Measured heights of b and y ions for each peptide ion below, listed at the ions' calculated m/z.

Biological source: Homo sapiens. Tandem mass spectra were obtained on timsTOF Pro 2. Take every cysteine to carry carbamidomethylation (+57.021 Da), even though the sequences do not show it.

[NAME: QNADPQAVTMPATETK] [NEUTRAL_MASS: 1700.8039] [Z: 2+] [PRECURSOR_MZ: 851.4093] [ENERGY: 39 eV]
Peak m/z	norm. int.	label
243.1088	444	b2
377.2031	709	y3
429.1729	461	b4
478.2508	580	y4
526.2256	290	b5
646.3406	999	y6
654.2842	196	b6
725.3213	162	b7
777.3811	359	y7
824.3897	504	b8
878.4288	794	y8
925.4374	401	b9
977.4972	546	y9
1048.5343	760	y10
1056.4779	461	b10
1176.5929	376	y11
1273.6456	743	y12
1388.6726	572	y13
//

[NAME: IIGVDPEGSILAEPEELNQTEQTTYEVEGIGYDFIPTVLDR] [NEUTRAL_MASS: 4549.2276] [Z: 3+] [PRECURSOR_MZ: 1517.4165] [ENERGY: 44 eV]
Peak m/z	norm. int.	label
403.2299	627	y3
502.2984	215	y4
700.3988	999	y6
813.4829	500	y7
981.5251	264	b10
1075.5782	323	y9
1094.6093	98	b11
1165.6464	323	b12
1238.6416	362	y10
1294.6890	401	b13
1295.6631	108	y11
1394.6692	333	y24^2+
1594.8112	274	y14
1628.7803	255	y28^2+
1693.3015	509	y29^2+
//

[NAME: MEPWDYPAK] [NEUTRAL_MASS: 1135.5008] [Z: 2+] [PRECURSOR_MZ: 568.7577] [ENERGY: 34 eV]
Peak m/z	norm. int.	label
261.0904	629	b2
315.2027	470	y3
478.2660	420	y4
593.2930	509	y5
779.3723	659	y6
876.4250	999	y7
919.3655	649	b7
1005.4677	200	y8
//

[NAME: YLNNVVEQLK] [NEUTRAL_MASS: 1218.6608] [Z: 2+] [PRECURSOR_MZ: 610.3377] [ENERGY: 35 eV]
Peak m/z	norm. int.	label
260.1969	170	y2
277.1547	186	b2
388.2554	244	y3
391.1976	248	b3
505.2405	138	b4
517.2980	657	y4
604.3090	206	b5
616.3665	999	y5
703.3774	36	b6
715.4349	380	y6
829.4778	435	y7
832.4199	72	b7
943.5207	774	y8
960.4785	127	b8
1056.6047	74	y9
1073.5626	72	b9
//

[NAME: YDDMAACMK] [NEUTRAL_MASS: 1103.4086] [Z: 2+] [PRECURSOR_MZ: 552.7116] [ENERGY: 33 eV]
Peak m/z	norm. int.	label
278.1533	172	y2
279.0975	318	b2
394.1245	536	b3
438.1839	999	y3
509.2210	510	y4
525.1650	122	b4
580.2582	792	y5
711.2986	169	y6
826.3256	268	y7
941.3525	792	y8
//

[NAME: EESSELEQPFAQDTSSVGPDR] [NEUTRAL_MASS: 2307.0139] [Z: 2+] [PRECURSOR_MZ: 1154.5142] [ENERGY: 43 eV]
Peak m/z	norm. int.	label
387.1987	567	y3
433.1565	509	b4
444.2201	845	y4
543.2885	893	y5
562.1991	394	b5
630.3206	86	y6
675.2832	586	b6
717.3526	480	y7
804.3257	509	b7
818.4003	864	y8
932.3843	999	b8
933.4272	490	y9
1029.4371	451	b9
1061.4858	96	y10
1132.5229	327	y11
1176.5055	279	b10
1247.5426	480	b11
1279.5913	442	y12
1376.6440	836	y13
1504.7026	259	y14
1633.7452	96	y15
//

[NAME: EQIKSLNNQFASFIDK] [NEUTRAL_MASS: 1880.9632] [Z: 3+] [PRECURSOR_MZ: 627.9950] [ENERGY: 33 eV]
Peak m/z	norm. int.	label
262.1397	617	y2
371.1925	705	b3
375.2238	519	y3
414.2185	999	y7^2+
522.2922	539	y4
586.3195	568	b5
609.3243	235	y5
680.3614	353	y6
692.3488	872	y12^2+
756.3963	940	y13^2+
812.9383	656	y14^2+
827.4298	607	y7
955.4883	88	y8
1069.5312	460	y9
1383.6903	509	y12
//